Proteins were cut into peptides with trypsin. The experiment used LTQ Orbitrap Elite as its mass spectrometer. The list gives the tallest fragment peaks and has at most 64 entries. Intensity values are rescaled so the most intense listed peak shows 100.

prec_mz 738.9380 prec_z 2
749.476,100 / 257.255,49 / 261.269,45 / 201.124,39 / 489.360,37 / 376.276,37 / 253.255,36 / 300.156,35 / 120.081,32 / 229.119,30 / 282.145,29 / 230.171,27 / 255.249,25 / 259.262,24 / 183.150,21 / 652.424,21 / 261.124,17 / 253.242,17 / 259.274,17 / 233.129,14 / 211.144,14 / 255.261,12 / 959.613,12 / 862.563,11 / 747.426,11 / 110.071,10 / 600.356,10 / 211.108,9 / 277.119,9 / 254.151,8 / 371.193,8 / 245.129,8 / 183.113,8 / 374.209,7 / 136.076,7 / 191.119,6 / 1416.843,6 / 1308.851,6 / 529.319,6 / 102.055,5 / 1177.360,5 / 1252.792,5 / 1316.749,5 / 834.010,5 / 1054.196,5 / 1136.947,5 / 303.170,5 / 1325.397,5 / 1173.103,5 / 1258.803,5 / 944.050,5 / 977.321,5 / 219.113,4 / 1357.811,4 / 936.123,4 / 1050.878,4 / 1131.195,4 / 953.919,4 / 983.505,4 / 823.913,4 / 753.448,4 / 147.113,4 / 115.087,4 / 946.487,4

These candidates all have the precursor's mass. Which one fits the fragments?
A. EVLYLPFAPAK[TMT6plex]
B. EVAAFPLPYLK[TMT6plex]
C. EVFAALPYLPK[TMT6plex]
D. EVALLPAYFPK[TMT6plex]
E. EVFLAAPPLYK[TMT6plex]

The answer is B.

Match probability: 99%
Fragment matches:
749.476 → y4
201.124 → a2
489.360 → y2
376.276 → y1
300.156 → b3
120.081 → Imm-F
229.119 → b2
282.145 → b3-H2O
230.171 → cleaved tag
183.150 → PL-CO internal
652.424 → y3
261.124 → PY internal
233.129 → PY-CO internal
211.144 → PL internal
959.613 → y6
862.563 → y5
211.108 → b2-H2O
371.193 → b4
245.129 → FP internal
374.209 → LPY internal
136.076 → Imm-Y
191.119 → AF-CO internal
102.055 → a1
219.113 → AF internal